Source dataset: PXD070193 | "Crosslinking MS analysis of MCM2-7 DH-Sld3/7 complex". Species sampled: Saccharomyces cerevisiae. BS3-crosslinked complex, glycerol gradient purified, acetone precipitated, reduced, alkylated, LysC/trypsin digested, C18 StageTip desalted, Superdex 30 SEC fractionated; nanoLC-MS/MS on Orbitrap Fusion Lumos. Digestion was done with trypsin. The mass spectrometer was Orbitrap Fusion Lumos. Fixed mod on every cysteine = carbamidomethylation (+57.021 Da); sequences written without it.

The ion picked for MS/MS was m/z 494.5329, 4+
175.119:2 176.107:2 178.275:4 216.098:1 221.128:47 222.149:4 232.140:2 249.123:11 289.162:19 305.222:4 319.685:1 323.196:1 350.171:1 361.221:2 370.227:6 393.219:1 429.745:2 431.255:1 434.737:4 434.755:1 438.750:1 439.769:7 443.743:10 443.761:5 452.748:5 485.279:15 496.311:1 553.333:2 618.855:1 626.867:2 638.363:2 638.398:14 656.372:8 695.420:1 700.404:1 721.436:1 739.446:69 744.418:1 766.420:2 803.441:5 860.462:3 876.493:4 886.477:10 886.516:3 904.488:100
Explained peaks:
| m/z | ion |
|---|---|
| 175.119 | y1 |
| 431.255 | y7-NH3²⁺ |
| 439.769 | y7²⁺ |
| 496.311 | y8²⁺ |
| 553.333 | y9²⁺ |
| 626.867 | y10²⁺ |
| 700.404 | y11²⁺ |
Peptide: VFQISFFNLPTVHRIR at M+1 (confidence 0.90)
Modified residues: none | Monoisotopic mass: 1973.0999 Da | Intensity explained: 4% | Cleavages seen: 6 of 15 | Organism: Saccharomyces cerevisiae